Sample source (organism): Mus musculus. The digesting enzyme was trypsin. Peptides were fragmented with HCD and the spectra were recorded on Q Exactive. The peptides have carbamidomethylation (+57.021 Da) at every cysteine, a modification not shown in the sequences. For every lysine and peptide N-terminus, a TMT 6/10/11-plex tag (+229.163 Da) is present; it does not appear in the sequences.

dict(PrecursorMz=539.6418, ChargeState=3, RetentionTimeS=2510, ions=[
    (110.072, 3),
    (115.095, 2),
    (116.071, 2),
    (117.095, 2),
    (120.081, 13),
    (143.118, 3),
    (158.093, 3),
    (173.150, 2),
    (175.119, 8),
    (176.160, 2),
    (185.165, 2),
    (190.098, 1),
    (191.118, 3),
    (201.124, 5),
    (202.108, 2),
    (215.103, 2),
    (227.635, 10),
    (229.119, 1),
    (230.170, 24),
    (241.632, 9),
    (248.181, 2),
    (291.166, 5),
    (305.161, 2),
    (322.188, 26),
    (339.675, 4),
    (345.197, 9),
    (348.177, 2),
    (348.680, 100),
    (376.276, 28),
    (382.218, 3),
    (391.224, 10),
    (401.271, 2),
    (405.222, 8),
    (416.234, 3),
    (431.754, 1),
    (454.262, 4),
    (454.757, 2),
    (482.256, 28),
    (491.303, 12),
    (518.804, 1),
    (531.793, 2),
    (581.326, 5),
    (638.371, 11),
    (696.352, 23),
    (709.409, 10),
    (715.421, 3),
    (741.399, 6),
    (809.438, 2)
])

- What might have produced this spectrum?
  DHVDIVAFDK (confident, 99%)

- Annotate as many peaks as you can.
  - Imm-H, 110.072
- Imm-F, 120.081
- int. DI-CO, 201.124
- int. VD, 215.103
- int. DI, 229.119
- cleaved tag, 230.170
- b2++, 241.632
- b3++, 291.166
- b4-H2O++, 339.675
- b1+, 345.197
- b4++, 348.680
- y1+, 376.276
- b5++, 405.222
- a2+, 454.262
- b6++, 454.757
- b2+, 482.256
- y2+, 491.303
- b3+, 581.326
- y3+, 638.371
- b4+, 696.352
- y4+, 709.409
- b5+, 809.438

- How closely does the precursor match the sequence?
  theoretical_mz=539.6398; error=+3.7 ppm.

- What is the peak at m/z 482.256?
  Ion b2+ is the peak at m/z 482.256: the first 2 residues (DH), charge 1+.

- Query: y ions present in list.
  y1, y2, y3 and y4.